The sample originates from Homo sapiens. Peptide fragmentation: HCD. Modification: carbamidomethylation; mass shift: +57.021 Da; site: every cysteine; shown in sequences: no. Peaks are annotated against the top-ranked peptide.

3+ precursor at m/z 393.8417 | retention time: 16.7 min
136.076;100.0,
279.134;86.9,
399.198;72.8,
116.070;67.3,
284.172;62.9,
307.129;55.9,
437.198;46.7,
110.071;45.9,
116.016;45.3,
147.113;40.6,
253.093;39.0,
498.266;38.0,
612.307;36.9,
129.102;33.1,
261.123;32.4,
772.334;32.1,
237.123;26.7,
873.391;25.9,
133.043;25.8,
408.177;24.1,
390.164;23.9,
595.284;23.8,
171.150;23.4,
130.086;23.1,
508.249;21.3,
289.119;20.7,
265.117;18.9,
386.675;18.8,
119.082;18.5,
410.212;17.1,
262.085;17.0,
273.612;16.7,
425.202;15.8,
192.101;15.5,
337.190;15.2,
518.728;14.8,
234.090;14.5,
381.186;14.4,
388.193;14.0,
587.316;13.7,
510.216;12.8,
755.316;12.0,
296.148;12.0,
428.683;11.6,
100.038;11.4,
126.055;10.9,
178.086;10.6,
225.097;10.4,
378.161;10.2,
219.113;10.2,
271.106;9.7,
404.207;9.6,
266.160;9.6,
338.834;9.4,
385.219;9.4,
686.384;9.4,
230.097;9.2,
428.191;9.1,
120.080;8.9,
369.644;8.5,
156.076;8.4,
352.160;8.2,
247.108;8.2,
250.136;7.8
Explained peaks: y1 = 147.113, y2 = 284.172, y3 = 399.198, y4 = 498.266, y5 = 612.307, y6 = 772.334, y6^2+ = 386.675, y7 = 873.391, y7^2+ = 437.198, y8^2+ = 518.728, b2 = 307.129, b3 = 408.177, y1-H2O = 129.102, y1-NH3 = 130.086, y2-H2O = 266.160, y3-H2O = 381.186, y5-NH3 = 595.284, y6-NH3 = 755.316, y6-NH3^2+ = 378.161, y7-H2O^2+ = 428.191, y7-NH3^2+ = 428.683, y8-NH3^2+ = 510.216, b2-H2O = 289.119, b3-H2O = 390.164, a1 = 116.070, a2 = 279.134, int. DH-CO = 225.097, int. TC-CO = 234.090, int. YT-CO = 237.123, int. YT-H2O = 247.108, int. DH = 253.093, int. TC = 262.085, int. YT = 265.117, int. VDH = 352.160, Imm-H = 110.071, Imm-C(cam) = 133.043, Imm-Y = 136.076
Leading candidate: (+42.01)-TYTCNVDHK
Assignment confidence: almost certain
Lower-ranked matches: none in contention
Mods: acetylation on the N-terminus
Calculated monoisotopic mass: 1178.5026 Da
Error: +0.5 ppm
Matched intensity: 74%
Bond coverage: 8 of 8